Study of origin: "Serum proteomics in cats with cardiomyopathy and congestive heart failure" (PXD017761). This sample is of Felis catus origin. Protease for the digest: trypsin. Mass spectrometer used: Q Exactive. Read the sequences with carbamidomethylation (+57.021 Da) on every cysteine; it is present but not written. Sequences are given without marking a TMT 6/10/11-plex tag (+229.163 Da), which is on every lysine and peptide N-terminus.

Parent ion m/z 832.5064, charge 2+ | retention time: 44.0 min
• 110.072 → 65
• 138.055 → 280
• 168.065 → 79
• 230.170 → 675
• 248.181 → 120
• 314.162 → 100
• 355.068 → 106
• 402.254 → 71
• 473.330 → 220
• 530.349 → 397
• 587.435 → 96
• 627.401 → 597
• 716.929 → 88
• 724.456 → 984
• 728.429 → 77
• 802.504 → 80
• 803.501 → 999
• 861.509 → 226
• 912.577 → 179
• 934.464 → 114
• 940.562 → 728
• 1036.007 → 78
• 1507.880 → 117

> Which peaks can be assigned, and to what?
473.330,y_2
530.349,y_3
627.401,y_4
724.456,y_5
861.509,y_6
587.435,b_1
803.501,b_3
940.562,b_4
110.072,H immonium
230.170,intact tag

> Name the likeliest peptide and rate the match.
KTDHPPGPK
Probability correct: 99%

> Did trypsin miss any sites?
missed=1; after K1.

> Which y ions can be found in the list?
y2, y3, y4, y5 and y6.